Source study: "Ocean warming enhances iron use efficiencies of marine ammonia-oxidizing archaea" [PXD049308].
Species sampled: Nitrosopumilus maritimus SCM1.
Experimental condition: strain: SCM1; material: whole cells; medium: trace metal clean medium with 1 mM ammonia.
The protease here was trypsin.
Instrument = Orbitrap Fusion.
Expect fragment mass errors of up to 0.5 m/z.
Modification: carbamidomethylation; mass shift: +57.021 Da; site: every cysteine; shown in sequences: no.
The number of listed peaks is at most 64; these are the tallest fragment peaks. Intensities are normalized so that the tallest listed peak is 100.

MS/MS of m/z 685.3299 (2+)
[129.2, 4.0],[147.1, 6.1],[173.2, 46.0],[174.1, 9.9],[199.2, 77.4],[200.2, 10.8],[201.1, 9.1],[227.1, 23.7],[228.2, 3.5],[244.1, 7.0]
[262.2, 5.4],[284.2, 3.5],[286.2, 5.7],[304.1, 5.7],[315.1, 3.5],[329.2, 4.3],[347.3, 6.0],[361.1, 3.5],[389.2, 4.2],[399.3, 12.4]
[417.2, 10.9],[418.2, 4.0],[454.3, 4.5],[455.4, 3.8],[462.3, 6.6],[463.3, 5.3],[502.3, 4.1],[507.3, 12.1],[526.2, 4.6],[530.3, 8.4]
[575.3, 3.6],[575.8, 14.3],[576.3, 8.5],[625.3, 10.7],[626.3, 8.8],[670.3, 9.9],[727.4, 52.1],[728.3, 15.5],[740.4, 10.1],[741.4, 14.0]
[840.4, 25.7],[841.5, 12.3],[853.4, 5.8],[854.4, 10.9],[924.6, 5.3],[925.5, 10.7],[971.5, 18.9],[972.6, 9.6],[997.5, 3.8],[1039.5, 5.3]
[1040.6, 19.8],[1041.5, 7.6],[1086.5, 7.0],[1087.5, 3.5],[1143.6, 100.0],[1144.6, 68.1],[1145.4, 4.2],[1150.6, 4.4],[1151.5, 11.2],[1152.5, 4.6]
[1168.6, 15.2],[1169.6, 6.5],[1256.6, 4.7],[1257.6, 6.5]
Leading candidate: LIGDMIGYCAEK
Estimated probability: 99%
Next best: n/a
Mods: only the fixed ones; Molecular formula: C59H96N14O19S2; Calculated mass: 1368.6418 Da; Error: +2.5 ppm; Matched intensity: 60%; Cleavages seen: 10 of 11; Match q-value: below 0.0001; Protein: Methylmalonyl-CoA mutase, large subunit (Nmar_0954, A9A2D9); Residues: 194-205
Marked peaks:
y1-H2O	129.2
y1	147.1
a2	199.2
b2	227.1
b3	284.2
y3-H2O	329.2
y3	347.3
b4	399.3
a5	502.3
y4	507.3
b5	530.3
b6-H2O	625.3
y5	670.3
y6	727.4
y6 13C	728.3
y7	840.4
y7 13C	841.5
y8	971.5
y8 13C	972.6
y9	1086.5
y9 13C	1087.5
y10	1143.6
y10 13C	1144.6
y11	1256.6